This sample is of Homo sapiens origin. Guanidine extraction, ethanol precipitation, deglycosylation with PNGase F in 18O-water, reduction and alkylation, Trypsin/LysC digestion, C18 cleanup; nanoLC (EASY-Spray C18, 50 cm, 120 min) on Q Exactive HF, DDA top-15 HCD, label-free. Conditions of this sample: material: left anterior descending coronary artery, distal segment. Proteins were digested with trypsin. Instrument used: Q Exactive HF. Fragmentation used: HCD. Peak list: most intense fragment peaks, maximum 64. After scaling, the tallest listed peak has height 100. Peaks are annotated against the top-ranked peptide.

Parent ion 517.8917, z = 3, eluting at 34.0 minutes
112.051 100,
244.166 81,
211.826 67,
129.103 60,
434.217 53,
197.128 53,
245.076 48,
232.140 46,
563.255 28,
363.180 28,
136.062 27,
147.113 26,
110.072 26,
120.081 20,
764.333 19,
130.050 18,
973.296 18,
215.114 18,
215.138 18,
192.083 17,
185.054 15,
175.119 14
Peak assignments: 434.22 y4+; 232.14 y2+; 563.26 y5+; 363.18 y3+; 764.33 y7+; 215.11 y2-NH3+; 215.14 a2+; 175.12 y1+
Assignment: ELDEATESNEAMGR
Estimated probability: 0.90
Calculated monoisotopic mass: 1550.6519 Da | Intensity explained: 28% | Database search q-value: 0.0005 | Species: Homo sapiens | Measured neutral mass: 1550.653 Da | Order not fixed by the main ion series: E1-E7, S8-N9